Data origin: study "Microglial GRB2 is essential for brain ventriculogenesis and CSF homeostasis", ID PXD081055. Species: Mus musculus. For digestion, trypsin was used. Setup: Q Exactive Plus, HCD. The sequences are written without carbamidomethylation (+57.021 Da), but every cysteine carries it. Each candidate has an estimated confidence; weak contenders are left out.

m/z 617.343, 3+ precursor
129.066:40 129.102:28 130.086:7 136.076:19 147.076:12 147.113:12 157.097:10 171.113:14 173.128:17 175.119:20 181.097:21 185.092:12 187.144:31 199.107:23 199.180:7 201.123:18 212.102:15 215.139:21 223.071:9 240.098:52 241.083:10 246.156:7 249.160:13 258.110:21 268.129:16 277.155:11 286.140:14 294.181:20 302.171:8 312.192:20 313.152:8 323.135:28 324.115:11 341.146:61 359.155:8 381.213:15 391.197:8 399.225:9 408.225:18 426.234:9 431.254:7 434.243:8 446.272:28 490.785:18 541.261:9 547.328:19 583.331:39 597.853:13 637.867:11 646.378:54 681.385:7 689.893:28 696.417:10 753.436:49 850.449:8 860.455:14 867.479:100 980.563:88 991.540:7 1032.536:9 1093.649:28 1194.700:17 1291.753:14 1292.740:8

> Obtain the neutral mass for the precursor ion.
Evaluating 3 × (m/z − 1.00728) gives 1849.007 Da.

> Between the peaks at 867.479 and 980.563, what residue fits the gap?
gap=113.084; residue=leucine or isoleucine (L/I); residue mass=113.084

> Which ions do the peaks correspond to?
m/z 175.119: y_1
m/z 246.156: y_2
m/z 446.272: y_4
m/z 583.331: y_5
m/z 696.417: y_6
m/z 753.436: y_7
m/z 867.479: y_8
m/z 434.243: y_8 2+
m/z 980.563: y_9
m/z 490.785: y_9 2+
m/z 1093.649: y_10
m/z 547.328: y_10 2+
m/z 1194.700: y_11
m/z 597.853: y_11 2+
m/z 1291.753: y_12
m/z 646.378: y_12 2+
m/z 689.893: y_13 2+
m/z 258.110: b_2
m/z 359.155: b_3
m/z 850.449: y_8-NH3
m/z 637.867: y_12-NH3 2+
m/z 681.385: y_13-NH3 2+
m/z 240.098: b_2-H2O
m/z 241.083: b_2-NH3
m/z 341.146: b_3-H2O
m/z 541.261: b_5-H2O
m/z 157.097: int(SP-CO)
m/z 171.113: int(GL)
m/z 173.128: int(LS-CO)
m/z 181.097: int(PT-H2O)
m/z 185.092: int(SP)
m/z 187.144: int(TL-CO)
m/z 199.107: int(PT)
m/z 201.123: int(LS)
m/z 215.139: int(TL)
m/z 268.129: int(SPT-H2O)
m/z 286.140: int(SPT)
m/z 294.181: int(PTI-H2O)
m/z 302.171: int(TLS)
m/z 312.192: int(PTI)
m/z 399.225: int(TLSP)

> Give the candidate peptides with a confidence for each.
EQTLSPTIINGLHSIAR [confident]

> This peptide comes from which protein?
Protein transport protein Sec31A (Sec31a, Q3UPL0), residues 1169 to 1185.

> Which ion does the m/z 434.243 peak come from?
The signal at m/z 434.243 corresponds to y_8 2+, namely the last 8 residues (NGLHSIAR), charge 2+.

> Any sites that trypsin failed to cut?
Zero.